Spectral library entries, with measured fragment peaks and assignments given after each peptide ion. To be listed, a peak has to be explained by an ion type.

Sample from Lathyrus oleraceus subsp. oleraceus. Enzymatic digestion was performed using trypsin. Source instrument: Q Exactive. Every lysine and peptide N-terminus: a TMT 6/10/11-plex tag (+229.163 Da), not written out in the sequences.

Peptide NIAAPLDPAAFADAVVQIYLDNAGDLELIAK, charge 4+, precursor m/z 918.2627
136.08 : 573 <immonium Y>; 141.10 : 515 <AP-CO internal>; 169.10 : 1366 <AP internal>; 171.11 : 238 <AV internal>; 213.09 : 335 <DP internal>;
219.11 : 815 <AF internal>; 228.13 : 1081 <VQ internal>; 230.08 : 386 <DN internal>; 230.17 : 1636 <whole tag>; 240.13 : 1837 <AAP internal>;
243.13 : 513 <LE internal>; 244.09 : 247 <AGD internal>; 249.16 : 382 <IY-CO internal>; 258.11 : 286 <ADA internal>; 277.15 : 330 <IY internal>;
284.12 : 485 <DPA internal>; 286.14 : 281 <DAV internal>; 326.17 : 2374 <PLD internal>; 334.14 : 804 <FAD internal>; 341.22 : 300 <VQI internal>;
344.21 : 793 <b1>; 355.16 : 457 <DPAA internal>; 357.18 : 233 <ADAV internal>; 376.28 : 3789 <y1>; 405.18 : 687 <AFAD internal>;
423.22 : 248 <PLDP internal>; 429.30 : 516 <a2>; 447.31 : 7260 <y2>; 457.30 : 1507 <b2>; 494.26 : 713 <PLDPA internal>;
528.33 : 3442 <b3>; 560.40 : 3569 <y3>; 573.27 : 913 <PAAFAD internal>; 599.37 : 9364 <b4>; 673.48 : 1763 <y4>;
781.51 : 396 <a6>; 802.52 : 867 <y5>; 809.50 : 1621 <b6>; 915.61 : 412 <y6>; 924.53 : 9999 <b7>;
1021.59 : 6420 <b8>; 1087.65 : 481 <y8>; 1092.62 : 2013 <b9>; 1163.66 : 3691 <b10>
Conf.: secure, 99%

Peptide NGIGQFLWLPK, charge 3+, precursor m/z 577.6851
120.08 : 2888 <immonium F>; 159.09 : 4440 <immonium W>; 230.17 : 2634 <whole tag>; 272.18 : 456 <LW-CO internal>; 300.17 : 226 <LW internal>;
316.22 : 100 <a1>; 344.21 : 614 <b1>; 376.28 : 2556 <y1>; 401.23 : 1174 <b2>; 473.33 : 9999 <y2>;
486.32 : 1093 <a3>; 514.32 : 2084 <b3>; 571.34 : 1610 <b4>; 586.41 : 707 <y3>; 671.40 : 1243 <a5>;
699.40 : 6659 <b5>; 772.49 : 221 <y4>; 818.47 : 1697 <a6>; 829.44 : 113 <b6-NH3>; 846.47 : 4138 <b6>;
931.56 : 494 <a7>; 959.55 : 1501 <b7>; 1145.63 : 851 <b8>
Conf.: secure, 99%